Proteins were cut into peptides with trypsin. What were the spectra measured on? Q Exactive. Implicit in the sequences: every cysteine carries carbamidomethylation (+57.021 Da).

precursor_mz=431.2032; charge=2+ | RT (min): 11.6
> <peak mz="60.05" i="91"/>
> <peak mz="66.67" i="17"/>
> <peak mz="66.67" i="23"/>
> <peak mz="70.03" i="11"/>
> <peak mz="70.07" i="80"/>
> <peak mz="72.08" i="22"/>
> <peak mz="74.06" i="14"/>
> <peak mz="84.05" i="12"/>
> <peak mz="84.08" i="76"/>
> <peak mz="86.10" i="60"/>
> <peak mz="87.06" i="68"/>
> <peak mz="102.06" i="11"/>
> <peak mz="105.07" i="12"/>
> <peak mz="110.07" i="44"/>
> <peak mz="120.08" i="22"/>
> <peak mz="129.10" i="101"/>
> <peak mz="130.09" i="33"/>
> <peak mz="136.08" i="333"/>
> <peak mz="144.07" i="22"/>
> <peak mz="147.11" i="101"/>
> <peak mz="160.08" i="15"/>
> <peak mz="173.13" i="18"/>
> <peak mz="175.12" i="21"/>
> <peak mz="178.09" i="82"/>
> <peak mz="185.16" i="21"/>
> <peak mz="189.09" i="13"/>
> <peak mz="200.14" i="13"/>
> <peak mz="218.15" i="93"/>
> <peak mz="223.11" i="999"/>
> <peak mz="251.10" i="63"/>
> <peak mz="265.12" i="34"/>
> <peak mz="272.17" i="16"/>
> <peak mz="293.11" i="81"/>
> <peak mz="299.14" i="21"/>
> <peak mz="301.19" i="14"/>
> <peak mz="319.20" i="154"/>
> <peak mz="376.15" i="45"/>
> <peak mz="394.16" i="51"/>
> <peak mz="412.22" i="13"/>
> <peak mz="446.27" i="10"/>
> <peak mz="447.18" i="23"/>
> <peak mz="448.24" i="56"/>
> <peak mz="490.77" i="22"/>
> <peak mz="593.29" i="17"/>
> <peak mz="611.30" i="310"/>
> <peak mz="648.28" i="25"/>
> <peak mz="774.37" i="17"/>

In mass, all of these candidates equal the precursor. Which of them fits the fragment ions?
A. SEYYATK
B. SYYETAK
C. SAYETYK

Chosen: B (SYYETAK). b and y ions that find a matching peak: 3 for A, 7 for B and 2 for C.

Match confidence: very strong
Fragment assignments: 60.05 a1, 74.06 T immonium, 84.05 E-H2O immonium, 84.08 K-NH3 immonium, 102.06 E immonium, 129.10 y1-H2O, 130.09 y1-NH3, 136.08 Y immonium, 147.11 y1, 200.14 y2-H2O, 218.15 y2, 223.11 a2, 251.10 b2, 265.12 internal-YE-CO, 293.11 internal-YE, 301.19 y3-H2O, 319.20 y3, 376.15 internal-YET-H2O, 394.16 internal-YET, 448.24 y4, 593.29 y5-H2O, 611.30 y5, 774.37 y6